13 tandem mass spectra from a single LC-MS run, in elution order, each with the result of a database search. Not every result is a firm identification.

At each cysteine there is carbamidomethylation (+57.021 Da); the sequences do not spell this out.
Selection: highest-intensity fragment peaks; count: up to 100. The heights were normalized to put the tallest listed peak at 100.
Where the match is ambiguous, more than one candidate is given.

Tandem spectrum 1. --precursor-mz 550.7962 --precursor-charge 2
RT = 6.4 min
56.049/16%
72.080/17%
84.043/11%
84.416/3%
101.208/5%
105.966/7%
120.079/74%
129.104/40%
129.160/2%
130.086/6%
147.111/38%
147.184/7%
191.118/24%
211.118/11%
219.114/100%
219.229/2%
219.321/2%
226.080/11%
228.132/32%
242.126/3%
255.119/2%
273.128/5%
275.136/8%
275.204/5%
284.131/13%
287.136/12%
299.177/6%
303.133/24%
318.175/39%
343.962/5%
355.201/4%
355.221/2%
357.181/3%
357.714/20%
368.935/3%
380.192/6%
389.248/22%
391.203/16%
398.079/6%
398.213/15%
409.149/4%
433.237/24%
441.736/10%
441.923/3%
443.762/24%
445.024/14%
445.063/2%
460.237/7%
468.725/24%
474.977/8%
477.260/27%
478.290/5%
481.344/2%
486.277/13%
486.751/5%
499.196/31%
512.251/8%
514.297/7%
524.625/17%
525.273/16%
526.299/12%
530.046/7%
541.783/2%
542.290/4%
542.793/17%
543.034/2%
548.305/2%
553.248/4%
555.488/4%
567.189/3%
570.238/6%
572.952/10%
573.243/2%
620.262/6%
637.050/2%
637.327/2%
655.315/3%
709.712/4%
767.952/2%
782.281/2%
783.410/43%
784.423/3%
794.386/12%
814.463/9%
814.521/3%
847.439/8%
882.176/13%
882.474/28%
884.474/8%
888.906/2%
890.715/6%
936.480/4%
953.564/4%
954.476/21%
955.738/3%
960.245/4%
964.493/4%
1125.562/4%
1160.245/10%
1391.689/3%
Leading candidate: FAVQEHNKK (99%)
Chemical formula: C49H77N15O14; Residues the ladder does not order: Q4-E5
Peak annotations:
72.080 → Imm-V
84.043 → Imm-E-H2O
120.079 → Imm-F
130.086 → y1-NH3
147.111 → y1
191.118 → a2
219.114 → b2
228.132 → internal-VQ
275.204 → y2
318.175 → b3
389.248 → y3
433.237 → y7-NH3 2+
441.736 → y7 2+
477.260 → y8 2+
526.299 → y4
541.783 → p-H2O 2+
542.290 → p-NH3 2+
637.327 → y5-H2O
783.410 → y6
882.474 → y7
936.480 → b8-H2O
954.476 → b8

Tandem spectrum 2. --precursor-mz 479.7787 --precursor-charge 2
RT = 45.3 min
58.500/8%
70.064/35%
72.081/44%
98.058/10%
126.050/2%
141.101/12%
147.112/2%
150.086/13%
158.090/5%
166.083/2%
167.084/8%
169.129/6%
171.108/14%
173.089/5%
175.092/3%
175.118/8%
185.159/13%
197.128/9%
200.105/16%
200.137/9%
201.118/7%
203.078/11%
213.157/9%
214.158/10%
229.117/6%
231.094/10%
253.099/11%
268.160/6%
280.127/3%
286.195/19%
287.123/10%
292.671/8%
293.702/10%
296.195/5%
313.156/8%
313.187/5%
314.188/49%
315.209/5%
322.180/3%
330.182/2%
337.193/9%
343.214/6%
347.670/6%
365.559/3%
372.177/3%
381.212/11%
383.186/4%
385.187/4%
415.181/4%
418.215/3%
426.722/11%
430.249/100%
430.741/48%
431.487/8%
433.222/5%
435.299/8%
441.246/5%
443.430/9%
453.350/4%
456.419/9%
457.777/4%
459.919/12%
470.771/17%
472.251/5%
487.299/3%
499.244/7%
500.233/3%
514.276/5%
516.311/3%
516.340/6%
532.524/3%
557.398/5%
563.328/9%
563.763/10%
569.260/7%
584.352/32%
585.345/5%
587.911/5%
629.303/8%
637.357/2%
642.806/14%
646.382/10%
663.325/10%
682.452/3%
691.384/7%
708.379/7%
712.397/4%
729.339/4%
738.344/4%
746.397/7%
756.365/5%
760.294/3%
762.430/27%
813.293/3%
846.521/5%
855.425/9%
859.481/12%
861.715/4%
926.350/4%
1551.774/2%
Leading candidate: VPAGALQFR (99%)
Chemical formula: C44H71N13O11; Residues the ladder does not order: G4-A5, L6-Q7
Peak annotations:
70.064 → Imm-P
72.081 → Imm-V
158.090 → y1-NH3
175.118 → y1
197.128 → b2
268.160 → b3
313.187 → internal-ALQ
430.249 → y8 2+
433.222 → y3-NH3
470.771 → p-H2O 2+
563.328 → y4
637.357 → b7
691.384 → y6
762.430 → y7
859.481 → y8

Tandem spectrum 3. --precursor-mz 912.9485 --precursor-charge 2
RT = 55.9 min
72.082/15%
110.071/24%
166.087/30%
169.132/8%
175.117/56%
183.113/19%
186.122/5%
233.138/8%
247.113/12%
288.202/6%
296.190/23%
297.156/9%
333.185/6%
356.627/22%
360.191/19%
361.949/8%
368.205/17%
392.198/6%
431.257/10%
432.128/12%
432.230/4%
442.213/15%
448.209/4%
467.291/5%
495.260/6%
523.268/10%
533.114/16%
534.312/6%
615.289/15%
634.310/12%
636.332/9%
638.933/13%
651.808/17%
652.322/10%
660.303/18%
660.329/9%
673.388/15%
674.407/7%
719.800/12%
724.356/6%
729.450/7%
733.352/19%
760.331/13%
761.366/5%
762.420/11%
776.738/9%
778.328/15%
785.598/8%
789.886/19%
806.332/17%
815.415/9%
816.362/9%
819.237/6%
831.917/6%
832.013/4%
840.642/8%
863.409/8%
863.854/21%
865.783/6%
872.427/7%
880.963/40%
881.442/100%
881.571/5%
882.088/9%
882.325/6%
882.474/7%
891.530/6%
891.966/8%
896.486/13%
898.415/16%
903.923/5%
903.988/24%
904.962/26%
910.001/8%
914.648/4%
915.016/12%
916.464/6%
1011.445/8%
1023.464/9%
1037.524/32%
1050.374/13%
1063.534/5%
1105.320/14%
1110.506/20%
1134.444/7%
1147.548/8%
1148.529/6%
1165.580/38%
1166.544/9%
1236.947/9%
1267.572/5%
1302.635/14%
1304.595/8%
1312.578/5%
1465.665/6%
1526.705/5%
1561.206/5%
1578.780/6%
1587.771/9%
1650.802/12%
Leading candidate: VM[Oxidation]LYHQGCFAGGTVLR (99%)
Chemical formula: C80H125N23O22S2; Residues the ladder does not order: G7-F9, A10-V14
Peak annotations:
72.082 → Imm-V
110.071 → Imm-H
175.117 → y1
183.113 → b2-CH4SO
247.113 → b2
288.202 → y2
360.191 → b3
495.260 → a4
523.268 → b4
660.329 → b5
673.388 → y7
724.356 → y13-H2O 2+
733.352 → y13 2+
760.331 → b14-H2O 2+
789.886 → y14 2+
863.409 → y15 2+
1037.524 → y10
1147.548 → y11-H2O
1148.529 → y11-NH3
1165.580 → y11
1302.635 → y12
1578.780 → y14
1650.802 → b15

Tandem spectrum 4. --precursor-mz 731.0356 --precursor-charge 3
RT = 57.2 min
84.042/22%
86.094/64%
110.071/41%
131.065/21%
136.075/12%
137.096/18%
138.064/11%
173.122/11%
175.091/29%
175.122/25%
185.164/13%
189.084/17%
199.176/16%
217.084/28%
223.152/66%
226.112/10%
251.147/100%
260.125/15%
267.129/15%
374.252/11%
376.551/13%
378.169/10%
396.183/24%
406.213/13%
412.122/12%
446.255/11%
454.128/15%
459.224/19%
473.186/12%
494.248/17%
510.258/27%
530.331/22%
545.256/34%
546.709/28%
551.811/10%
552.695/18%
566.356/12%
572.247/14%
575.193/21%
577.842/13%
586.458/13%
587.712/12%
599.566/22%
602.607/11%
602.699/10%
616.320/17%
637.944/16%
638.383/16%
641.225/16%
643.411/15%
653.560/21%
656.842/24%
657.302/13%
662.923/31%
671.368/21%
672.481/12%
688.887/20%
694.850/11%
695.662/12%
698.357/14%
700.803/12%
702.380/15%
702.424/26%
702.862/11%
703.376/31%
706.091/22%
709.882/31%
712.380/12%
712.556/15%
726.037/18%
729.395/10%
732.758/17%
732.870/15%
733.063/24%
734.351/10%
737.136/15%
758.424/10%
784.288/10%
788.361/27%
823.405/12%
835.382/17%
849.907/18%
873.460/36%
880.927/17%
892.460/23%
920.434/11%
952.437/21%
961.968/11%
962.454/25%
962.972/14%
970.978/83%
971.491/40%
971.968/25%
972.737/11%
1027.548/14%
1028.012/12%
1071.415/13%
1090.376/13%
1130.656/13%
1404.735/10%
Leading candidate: HLSATYDTAETKDDIELLR (99%)
Chemical formula: C94H151N25O35; Residues the ladder does not order: H1-L2, S3-T5, Y6-D7, T8-A9, T11-K12, E16-L17
Peak annotations:
86.094 → Imm-L/I
110.071 → Imm-H
136.075 → Imm-Y
175.122 → y1
223.152 → a2
251.147 → b2
260.125 → internal-SAT
473.186 → internal-DDIE
510.258 → b5
530.331 → y4
545.256 → b10 2+
551.811 → y9 2+
616.320 → y10 2+
643.411 → y5
702.380 → y12 2+
788.361 → b7
873.460 → y7
952.437 → b17 2+
961.968 → y17-H2O 2+
962.454 → y17-NH3 2+
970.978 → y17 2+

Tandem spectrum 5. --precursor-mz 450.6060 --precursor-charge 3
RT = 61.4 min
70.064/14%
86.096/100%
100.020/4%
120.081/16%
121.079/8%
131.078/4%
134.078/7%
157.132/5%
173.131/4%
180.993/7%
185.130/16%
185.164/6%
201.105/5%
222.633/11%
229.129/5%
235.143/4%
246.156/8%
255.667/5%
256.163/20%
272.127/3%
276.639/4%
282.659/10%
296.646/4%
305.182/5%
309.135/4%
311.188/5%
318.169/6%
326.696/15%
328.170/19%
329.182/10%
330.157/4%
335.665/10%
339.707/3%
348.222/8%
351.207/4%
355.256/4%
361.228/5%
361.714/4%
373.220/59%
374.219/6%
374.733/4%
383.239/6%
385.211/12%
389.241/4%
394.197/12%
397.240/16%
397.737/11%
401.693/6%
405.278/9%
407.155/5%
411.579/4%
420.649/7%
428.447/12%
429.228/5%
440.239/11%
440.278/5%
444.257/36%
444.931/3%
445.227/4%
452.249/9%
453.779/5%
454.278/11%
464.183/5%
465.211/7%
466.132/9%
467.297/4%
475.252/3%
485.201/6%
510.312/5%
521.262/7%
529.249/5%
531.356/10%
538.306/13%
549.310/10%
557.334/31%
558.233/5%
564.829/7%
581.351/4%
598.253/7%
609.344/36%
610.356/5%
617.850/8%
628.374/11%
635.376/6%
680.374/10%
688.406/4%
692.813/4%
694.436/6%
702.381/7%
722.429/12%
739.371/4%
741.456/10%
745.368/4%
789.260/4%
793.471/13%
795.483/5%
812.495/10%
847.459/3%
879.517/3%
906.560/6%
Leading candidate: LINGPNLAIPTAR (85%) / anything else (15%)
Chemical formula: C60H104N18O17; Residues the ladder does not order: L1-N6, P10-T11, A12-R13
Peak annotations:
70.064 → Imm-P
86.096 → Imm-L/I
222.633 → y4 2+
229.129 → y2-NH3
246.156 → y2
444.257 → y4
444.931 → p-NH3 3+
557.334 → y5
609.344 → b6
610.356 → y6-H2O
628.374 → y6
722.429 → b7
741.456 → y7
793.471 → b8

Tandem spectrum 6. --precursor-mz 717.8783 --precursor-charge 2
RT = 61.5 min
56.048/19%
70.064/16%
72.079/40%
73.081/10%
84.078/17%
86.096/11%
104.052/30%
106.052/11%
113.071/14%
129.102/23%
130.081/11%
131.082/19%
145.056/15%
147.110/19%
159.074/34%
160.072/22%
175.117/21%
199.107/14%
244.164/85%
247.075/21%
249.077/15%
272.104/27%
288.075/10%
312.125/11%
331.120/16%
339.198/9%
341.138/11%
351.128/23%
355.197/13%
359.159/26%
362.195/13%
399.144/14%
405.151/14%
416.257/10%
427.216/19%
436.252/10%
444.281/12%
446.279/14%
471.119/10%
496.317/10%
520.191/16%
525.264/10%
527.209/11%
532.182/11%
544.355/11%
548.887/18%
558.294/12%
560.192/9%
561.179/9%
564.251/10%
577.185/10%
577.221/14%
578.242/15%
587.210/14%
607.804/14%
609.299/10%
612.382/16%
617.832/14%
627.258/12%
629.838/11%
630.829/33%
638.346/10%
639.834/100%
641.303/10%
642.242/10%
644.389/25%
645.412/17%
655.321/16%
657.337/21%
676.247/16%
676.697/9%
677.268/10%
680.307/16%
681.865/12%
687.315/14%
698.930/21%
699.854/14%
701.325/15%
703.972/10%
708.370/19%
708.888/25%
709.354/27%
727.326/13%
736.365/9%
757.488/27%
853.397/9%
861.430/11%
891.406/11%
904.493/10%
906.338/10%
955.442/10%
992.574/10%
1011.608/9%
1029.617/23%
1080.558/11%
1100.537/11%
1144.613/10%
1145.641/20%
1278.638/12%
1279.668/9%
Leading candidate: GVPTVEVDLYTNK (90%)
Chemical formula: C64H103N15O22; Residues the ladder does not order: G1-V2, P3-T4, V5-D8, T11-N12
Peak annotations:
70.064 → Imm-P
72.079 → Imm-V
86.096 → Imm-L/I
129.102 → a2
147.110 → y1
355.197 → b4
362.195 → y3
427.216 → internal-PTVE
436.252 → b5-H2O
525.264 → y4
630.829 → y11-H2O 2+
638.346 → y5
639.834 → y11 2+
709.354 → p-NH3 2+
736.365 → y6-NH3
1080.558 → y9
1278.638 → y11

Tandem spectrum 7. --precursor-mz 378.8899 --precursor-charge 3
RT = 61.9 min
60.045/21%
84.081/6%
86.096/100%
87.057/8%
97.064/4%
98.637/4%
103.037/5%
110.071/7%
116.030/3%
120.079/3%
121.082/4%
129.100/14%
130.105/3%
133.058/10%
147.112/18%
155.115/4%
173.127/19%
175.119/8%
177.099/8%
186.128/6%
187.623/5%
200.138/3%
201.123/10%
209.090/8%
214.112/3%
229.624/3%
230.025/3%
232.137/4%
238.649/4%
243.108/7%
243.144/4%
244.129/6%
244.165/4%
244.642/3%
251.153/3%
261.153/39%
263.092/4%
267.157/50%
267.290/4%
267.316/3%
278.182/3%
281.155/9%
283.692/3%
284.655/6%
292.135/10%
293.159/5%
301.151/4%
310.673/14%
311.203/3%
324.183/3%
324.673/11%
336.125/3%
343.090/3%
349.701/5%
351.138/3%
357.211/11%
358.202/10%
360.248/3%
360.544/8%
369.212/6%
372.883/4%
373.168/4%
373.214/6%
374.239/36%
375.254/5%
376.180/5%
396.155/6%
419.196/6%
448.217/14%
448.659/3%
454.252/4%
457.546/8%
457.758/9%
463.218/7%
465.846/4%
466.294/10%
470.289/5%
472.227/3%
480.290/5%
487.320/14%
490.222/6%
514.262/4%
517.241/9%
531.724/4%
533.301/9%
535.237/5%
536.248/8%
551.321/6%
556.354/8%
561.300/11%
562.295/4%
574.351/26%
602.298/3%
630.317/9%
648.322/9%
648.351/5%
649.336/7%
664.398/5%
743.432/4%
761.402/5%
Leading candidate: GKDFLSIINK (99%)
Chemical formula: C52H87N13O15; Residues the ladder does not order: G1-D3
Peak annotations:
60.045 → Imm-S
84.081 → Imm-K-NH3
86.096 → Imm-L/I
120.079 → Imm-F
129.100 → y1-H2O
130.105 → y1-H2O M+1
147.112 → y1
173.127 → internal-LS-CO
187.623 → y3 2+
201.123 → internal-LS
243.144 → y2-H2O
244.129 → y2-NH3
244.165 → y4 2+
261.153 → y2
281.155 → b5 2+
301.151 → b3
324.673 → b6 2+
357.211 → y3-NH3
372.883 → p-H2O 3+
373.214 → p-NH3 3+
374.239 → y3
448.217 → b4
463.218 → internal-DFLS
470.289 → y4-NH3
487.320 → y4
556.354 → y5-H2O
561.300 → b5
574.351 → y5
630.317 → b6-H2O

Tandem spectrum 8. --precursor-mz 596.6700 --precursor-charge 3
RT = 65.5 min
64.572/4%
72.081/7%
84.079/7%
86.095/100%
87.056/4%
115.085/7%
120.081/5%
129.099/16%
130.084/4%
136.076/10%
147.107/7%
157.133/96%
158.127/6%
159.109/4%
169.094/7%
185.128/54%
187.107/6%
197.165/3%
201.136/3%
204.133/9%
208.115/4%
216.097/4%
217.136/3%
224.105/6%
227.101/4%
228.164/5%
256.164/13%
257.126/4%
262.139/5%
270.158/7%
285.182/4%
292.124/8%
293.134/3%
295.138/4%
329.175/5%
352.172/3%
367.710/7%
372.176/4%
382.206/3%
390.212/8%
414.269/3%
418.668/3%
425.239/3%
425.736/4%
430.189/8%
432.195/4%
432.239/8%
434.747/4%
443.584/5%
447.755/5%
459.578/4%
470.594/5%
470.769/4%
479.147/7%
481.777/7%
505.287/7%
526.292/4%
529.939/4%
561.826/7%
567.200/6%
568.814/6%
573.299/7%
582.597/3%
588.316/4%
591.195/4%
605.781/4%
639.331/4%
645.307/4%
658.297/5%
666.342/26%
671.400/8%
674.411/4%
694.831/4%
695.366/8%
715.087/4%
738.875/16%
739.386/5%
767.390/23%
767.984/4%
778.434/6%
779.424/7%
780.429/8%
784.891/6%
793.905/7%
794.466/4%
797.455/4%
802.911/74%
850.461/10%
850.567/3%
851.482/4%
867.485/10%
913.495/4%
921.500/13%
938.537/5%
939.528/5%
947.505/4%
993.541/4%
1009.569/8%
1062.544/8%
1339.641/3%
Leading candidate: ANPLATVLSAATLLKSM[Oxidation]A (45%) / ANPLATVLSAALTLKSM[Oxidation]A (10%) / anything else (45%)
Peak annotations for the first candidate:
72.081 → Imm-V
84.079 → Imm-K-NH3
86.095 → Imm-L/I
87.056 → Imm-N
390.212 → y7 2+
425.736 → y8 2+
779.424 → y7
850.461 → y8
867.485 → b9
921.500 → y9
938.537 → b10
1009.569 → b11

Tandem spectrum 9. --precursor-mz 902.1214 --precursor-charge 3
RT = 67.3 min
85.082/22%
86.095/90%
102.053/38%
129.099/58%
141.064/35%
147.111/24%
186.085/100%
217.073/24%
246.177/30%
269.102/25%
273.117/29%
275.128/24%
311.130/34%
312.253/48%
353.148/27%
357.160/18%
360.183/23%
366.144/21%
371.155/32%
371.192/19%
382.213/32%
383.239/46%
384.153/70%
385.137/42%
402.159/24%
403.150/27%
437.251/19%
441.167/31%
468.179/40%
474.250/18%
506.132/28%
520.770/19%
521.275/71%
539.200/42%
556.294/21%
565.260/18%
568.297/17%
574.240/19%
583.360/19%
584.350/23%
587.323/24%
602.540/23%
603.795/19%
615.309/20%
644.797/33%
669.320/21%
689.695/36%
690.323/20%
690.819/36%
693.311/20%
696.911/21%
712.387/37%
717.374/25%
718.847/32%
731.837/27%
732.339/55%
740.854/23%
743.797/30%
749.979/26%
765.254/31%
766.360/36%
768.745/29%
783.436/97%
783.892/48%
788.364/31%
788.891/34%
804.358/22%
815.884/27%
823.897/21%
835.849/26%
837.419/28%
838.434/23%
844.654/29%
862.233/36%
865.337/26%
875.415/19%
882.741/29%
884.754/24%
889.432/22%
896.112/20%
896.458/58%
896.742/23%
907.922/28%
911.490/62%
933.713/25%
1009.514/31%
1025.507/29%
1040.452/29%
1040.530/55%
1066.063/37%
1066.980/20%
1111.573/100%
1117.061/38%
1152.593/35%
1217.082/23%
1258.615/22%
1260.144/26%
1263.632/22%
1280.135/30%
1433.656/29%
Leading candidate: ANSEATLGTYKGDATLAEGAAESLHVK (99%)
Chemical formula: C115H186N32O43; Residues the ladder does not order: A1-N2, A5-T6, G8-A14, G19-A20, S23-L24
Peak annotations:
86.095 → Imm-L/I
102.053 → Imm-E
147.111 → y1
186.085 → b2
246.177 → y2
273.117 → b3
371.192 → internal-LAEG
383.239 → y3
384.153 → b4-H2O
385.137 → b4-NH3
402.159 → b4
437.251 → internal-SLHV
520.770 → y10 2+
556.294 → y11 2+
574.240 → b6
583.360 → y5
669.320 → b7-H2O
690.323 → b14 2+
712.387 → y6
731.837 → b15-H2O 2+
732.339 → b15-NH3 2+
740.854 → b15 2+
783.436 → y7
788.891 → b16-NH3 2+
823.897 → b17-H2O 2+
896.112 → p-H2O 3+
896.458 → p-NH3 3+
911.490 → y9
1009.514 → y20 2+
1040.530 → y10
1066.063 → y21 2+
1111.573 → y11
1260.144 → y25 2+

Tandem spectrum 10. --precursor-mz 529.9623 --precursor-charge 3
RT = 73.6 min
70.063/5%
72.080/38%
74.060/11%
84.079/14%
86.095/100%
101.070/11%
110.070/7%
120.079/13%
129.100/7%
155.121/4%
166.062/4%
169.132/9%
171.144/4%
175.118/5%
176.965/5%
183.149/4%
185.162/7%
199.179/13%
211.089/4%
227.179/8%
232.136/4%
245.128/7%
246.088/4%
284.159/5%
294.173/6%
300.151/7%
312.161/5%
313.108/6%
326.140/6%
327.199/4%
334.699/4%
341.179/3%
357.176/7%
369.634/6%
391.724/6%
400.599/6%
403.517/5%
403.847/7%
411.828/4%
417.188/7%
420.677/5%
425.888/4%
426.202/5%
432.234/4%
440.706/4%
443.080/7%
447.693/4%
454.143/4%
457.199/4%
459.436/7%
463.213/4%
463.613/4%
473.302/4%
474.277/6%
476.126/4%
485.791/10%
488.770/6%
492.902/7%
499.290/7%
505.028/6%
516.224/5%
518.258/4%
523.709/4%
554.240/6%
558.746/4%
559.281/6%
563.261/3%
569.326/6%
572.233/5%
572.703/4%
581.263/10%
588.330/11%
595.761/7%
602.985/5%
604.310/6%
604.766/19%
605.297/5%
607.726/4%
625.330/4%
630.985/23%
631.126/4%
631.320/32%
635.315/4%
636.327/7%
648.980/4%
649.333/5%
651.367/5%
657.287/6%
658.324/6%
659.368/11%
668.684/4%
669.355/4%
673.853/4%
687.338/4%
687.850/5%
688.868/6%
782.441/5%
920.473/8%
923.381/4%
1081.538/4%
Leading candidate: VILDQVGGFADGVAVK (99%)
Chemical formula: C72H118N18O22; Residues the ladder does not order: V1-Q5, G12-V15
Peak annotations:
72.080 → Imm-V
74.060 → y1 2+
84.079 → Imm-K-NH3
86.095 → Imm-L/I
101.070 → Imm-Q
120.079 → Imm-F
129.100 → y1-H2O
185.162 → a2
327.199 → internal-GVAV
357.176 → internal-LDQ
432.234 → y9 2+
473.302 → y5
569.326 → b5
588.330 → y6
651.367 → b6-NH3
659.368 → y7
782.441 → b8
920.473 → y10

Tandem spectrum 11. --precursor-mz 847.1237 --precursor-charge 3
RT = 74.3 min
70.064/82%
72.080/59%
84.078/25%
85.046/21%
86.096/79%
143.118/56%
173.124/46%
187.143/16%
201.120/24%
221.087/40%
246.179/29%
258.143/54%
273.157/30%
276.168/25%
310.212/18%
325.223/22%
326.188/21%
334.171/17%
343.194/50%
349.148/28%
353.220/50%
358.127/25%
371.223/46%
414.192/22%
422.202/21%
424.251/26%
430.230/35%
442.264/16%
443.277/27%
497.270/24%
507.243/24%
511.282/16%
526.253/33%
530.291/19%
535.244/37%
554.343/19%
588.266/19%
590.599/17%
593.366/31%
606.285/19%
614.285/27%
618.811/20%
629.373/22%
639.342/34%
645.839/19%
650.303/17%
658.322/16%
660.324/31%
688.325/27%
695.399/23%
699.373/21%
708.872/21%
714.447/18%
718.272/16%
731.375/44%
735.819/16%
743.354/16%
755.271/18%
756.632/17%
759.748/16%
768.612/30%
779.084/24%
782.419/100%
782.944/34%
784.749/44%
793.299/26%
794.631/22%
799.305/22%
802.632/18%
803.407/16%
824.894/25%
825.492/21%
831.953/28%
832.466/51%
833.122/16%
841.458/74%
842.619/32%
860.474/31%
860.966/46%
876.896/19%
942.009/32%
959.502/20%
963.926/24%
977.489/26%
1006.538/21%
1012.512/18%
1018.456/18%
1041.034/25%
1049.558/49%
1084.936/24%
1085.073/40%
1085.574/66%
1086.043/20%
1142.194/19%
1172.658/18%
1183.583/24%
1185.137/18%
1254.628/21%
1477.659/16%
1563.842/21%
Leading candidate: VASIASQYGVPVIADGGISNSGHIVK (90%)
Chemical formula: C112H183N31O36; Residues the ladder does not order: V1-A2, S6-Q7, P11-I13, D15-I18, S19-I24, V25-K26
Peak annotations:
70.064 → Imm-P
72.080 → Imm-V
86.096 → Imm-L/I
143.118 → a2
246.179 → y2
258.143 → b3
310.212 → internal-PVI
343.194 → internal-ASIA
349.148 → internal-QYG
353.220 → b4-H2O
371.223 → b4
424.251 → b5-H2O
442.264 → b5
497.270 → y10-H2O 2+
511.282 → b6-H2O
618.811 → y13-H2O 2+
639.342 → b7-H2O
782.419 → y16 2+
803.407 → b8-NH3
831.953 → y17 2+
841.458 → y8
860.474 → y18 2+
942.009 → y19 2+
959.502 → b10-NH3
1041.034 → y21-NH3 2+
1049.558 → y21 2+
1085.073 → y22 2+
1085.574 → y22 2+ M+1
1183.583 → y12
1185.137 → y24 2+
1254.628 → y13
1563.842 → y16

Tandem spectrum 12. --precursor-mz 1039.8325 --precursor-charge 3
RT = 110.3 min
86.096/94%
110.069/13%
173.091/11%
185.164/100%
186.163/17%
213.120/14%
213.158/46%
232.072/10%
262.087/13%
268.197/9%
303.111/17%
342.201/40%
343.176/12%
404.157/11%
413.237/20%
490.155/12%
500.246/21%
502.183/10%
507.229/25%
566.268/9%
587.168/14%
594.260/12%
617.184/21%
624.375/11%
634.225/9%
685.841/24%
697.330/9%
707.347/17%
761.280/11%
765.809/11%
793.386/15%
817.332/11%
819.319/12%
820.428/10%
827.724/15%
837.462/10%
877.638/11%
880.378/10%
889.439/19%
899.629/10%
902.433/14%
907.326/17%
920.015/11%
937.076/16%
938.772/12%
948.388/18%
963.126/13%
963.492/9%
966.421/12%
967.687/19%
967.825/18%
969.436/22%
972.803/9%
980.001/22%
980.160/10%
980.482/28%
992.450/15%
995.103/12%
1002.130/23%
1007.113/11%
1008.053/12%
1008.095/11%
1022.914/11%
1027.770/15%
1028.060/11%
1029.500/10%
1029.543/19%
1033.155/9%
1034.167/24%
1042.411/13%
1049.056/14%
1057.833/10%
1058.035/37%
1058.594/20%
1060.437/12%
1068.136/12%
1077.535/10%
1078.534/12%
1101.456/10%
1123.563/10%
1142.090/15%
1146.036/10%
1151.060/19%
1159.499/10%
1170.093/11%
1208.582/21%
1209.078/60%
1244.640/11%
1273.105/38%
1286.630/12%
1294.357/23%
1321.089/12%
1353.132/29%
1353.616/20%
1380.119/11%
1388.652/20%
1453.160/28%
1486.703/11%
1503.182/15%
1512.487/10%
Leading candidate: IVEACEDWGVFQVVDHGVDAALISNMSR (99%)
Chemical formula: C135H209N37O44S2; Residues the ladder does not order: F11-D15, H16-V18, D19-A21, N25-R28
Peak annotations:
86.096 → Imm-L/I
110.069 → Imm-H
185.164 → a2
213.158 → b2
232.072 → internal-AC
342.201 → b3
343.176 → internal-WGV
413.237 → b4
490.155 → internal-EACE
507.229 → y4
594.260 → y5
685.841 → y13 2+
707.347 → y6
817.332 → b7
820.428 → y7
980.001 → y18 2+
1002.130 → y27 3+
1034.167 → p-NH3 3+
1042.411 → b9-H2O
1058.035 → y20 2+
1060.437 → b9
1077.535 → y10
1078.534 → y10 M+1
1151.060 → y21 2+
1159.499 → b10
1208.582 → y22 2+
1273.105 → y23 2+
1353.132 → y24 2+
1380.119 → y25-NH3 2+
1388.652 → y25 2+
1453.160 → y26 2+

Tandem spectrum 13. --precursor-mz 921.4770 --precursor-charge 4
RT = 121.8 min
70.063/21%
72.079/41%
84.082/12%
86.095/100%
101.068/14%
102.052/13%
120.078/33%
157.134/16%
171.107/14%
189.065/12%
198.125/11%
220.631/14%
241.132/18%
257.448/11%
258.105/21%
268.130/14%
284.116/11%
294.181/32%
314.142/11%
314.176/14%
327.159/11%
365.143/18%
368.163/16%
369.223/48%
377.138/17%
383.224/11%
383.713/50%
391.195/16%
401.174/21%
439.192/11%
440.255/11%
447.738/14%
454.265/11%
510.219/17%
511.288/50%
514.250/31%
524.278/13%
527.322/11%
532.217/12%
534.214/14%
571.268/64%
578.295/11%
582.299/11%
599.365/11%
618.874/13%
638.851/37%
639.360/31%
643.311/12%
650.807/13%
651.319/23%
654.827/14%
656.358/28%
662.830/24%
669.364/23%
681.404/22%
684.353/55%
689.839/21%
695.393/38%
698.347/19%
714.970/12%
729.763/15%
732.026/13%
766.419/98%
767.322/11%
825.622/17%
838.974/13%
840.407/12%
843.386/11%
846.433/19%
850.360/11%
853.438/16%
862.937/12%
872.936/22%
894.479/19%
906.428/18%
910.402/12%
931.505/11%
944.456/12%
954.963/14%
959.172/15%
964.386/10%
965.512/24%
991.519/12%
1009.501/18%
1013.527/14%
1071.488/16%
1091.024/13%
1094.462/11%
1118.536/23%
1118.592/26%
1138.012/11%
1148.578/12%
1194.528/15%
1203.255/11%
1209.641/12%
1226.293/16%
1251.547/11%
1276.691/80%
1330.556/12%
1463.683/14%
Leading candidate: AIEAEGIPYTYVSSNLFAGYFLPTLAQPGATAPPR (90%)
Chemical formula: C172H256N40O50; Residues the ladder does not order: A1-E3, A4-E5, P8-Y9, T10-F21, P23-L25, G29-T31, P33-R35
Peak annotations:
70.063 → Imm-P
72.079 → Imm-V
86.095 → Imm-L/I
157.134 → a2
220.631 → y4 2+
258.105 → internal-AEG
314.176 → b3
369.223 → y3
383.713 → y8 2+
440.255 → y4
447.738 → y9 2+
511.288 → internal-PTLAQ
514.250 → b5
524.278 → y5-NH3
571.268 → b6
638.851 → y13 2+
656.358 → a7
669.364 → y7
684.353 → b7
695.393 → y14 2+
766.419 → y8
894.479 → y9
944.456 → b9
965.512 → y10
1276.691 → y13
1463.683 → b14-H2O

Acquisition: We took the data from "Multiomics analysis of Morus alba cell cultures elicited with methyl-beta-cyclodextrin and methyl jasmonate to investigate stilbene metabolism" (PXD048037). The sample derives from Morus alba. Lyophilized cells washed, phenol protein extraction, methanol/ammonium acetate precipitation, trypsin digestion, C18 cleanup; Agilent 1290 UHPLC with AdvanceBio Peptide mapping column, 3-40% ACN gradient, 6550 iFunnel Q-TOF, Auto MS/MS top 20, label-free. Sample details: material: suspension culture cells; extract: total protein, phenol extraction, tryptic digest. Protease for the digest: trypsin. Instrument = 6550 iFunnel Q-TOF LC/MS; fragmentation = CID.